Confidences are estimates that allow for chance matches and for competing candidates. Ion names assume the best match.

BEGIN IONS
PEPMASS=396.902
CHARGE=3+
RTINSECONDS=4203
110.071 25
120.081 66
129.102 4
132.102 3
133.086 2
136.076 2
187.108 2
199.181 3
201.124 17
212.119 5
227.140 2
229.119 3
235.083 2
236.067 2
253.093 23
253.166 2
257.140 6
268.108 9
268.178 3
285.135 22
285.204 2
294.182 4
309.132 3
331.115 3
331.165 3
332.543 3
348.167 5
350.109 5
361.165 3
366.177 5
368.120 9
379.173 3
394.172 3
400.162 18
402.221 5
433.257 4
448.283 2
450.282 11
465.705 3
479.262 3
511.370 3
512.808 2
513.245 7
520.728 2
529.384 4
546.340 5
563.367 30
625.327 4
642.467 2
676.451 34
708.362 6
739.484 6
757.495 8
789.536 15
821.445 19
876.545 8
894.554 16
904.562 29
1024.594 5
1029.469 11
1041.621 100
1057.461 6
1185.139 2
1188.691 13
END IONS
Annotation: 294.182 y_2 +KF, 450.282 y_3 +R, 563.367 y_4 +I, 676.451 y_5 +L, 789.536 y_6 +I, 904.562 y_7 +D, 1041.621 y_8 +H, 285.135 b_2 +FH, 400.162 b_3 +D, 513.245 b_4 +I, 433.257 y_3-17, 546.340 y_4-17, 1024.594 y_8-17, 257.140 a_2, 1188.691 prec, 201.124 int. DI-28, 229.119 int. DI, 253.093 int. HD, 285.204 int. RK, 366.177 int. HDI, 479.262 int. HDIL, 511.370 int. LIRK, 110.071 imm. H, 120.081 imm. F
Proposed peptide: FHDILIRKF
Probability correct: 0.99
Mods: none | Chemical formula: C58H89N15O12 | Calculated monoisotopic mass: 1187.6815 Da | Matched intensity: 71% | Backbone bonds with an ion: 7 of 8 | From protein: Programmed cell death protein 6 (PDCD6, O75340) | Residues: 130-138 | Observed mass: 1187.684 Da

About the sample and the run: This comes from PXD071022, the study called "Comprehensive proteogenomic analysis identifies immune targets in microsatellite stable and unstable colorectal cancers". The sample originates from Homo sapiens. Recorded for this sample: material: primary tumor tissue (colon); clinical group: colorectal adenocarcinoma; extract: HLA class I peptides (W6/32 immunoprecipitation). Digestion protocol: none (no protease). The mass spectrometer used for acquisition was Orbitrap Ascend.